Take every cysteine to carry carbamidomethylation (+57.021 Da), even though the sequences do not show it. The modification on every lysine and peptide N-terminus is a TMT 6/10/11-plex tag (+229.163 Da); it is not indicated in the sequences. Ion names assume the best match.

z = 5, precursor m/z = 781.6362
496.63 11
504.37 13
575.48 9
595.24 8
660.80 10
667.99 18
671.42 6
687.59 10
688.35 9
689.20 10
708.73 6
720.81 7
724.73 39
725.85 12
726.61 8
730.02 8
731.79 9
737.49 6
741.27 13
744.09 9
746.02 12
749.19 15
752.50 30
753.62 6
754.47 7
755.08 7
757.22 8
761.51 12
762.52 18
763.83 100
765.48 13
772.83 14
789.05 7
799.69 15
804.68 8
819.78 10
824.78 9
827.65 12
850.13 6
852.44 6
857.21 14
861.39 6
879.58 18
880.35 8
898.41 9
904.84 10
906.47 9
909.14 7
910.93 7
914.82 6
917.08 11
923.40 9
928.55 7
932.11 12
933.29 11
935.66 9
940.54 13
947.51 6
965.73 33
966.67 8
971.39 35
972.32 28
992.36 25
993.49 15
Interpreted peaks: none made
Candidate: no peptide assigned
Measured neutral mass: 3903.145 Da

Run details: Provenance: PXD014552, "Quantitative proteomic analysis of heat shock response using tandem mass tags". Source organism: Saccharomyces cerevisiae. Sample details: run type: fraction series; method: TMT 2-plex, multinotch SPS-MS3, Orbitrap Fusion; fraction: super-fraction 6. MS2 resolution: low (0.5 m/z tolerance).